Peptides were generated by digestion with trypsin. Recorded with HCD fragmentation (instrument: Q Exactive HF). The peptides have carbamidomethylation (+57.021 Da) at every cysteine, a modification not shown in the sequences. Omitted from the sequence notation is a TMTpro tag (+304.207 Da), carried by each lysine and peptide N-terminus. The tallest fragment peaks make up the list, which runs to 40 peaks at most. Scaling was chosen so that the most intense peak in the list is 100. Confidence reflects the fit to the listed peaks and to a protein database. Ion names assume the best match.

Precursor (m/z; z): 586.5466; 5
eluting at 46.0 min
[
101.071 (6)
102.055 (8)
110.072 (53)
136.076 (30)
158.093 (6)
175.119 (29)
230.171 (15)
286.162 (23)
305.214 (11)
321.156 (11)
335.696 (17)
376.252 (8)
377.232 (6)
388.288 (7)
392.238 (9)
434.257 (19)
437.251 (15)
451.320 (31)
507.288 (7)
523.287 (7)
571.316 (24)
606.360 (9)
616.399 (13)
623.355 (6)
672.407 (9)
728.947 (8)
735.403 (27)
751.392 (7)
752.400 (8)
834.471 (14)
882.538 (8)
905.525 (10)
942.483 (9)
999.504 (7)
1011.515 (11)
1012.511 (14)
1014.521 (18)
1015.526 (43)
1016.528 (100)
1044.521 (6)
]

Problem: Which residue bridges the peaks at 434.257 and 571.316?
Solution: Taking the difference yields 137.059, in agreement with histidine (H), residue mass 137.059.

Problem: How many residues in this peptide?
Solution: It has 17 residues.

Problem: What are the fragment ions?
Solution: 101.071 -> imm Q; 102.055 -> imm E; 110.072 -> imm H; 286.162 -> b2(2+); 305.214 -> whole tag; 335.696 -> b3(2+); 392.238 -> b4(2+); 434.257 -> b1; 451.320 -> y1; 571.316 -> b2; 623.355 -> b8(2+); 672.407 -> y6(2+); 728.947 -> y7(2+); 882.538 -> b5

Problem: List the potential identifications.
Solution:
  EHVLVPEHQVLTTEEKK | high

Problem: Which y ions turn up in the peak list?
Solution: y1, y6 and y7.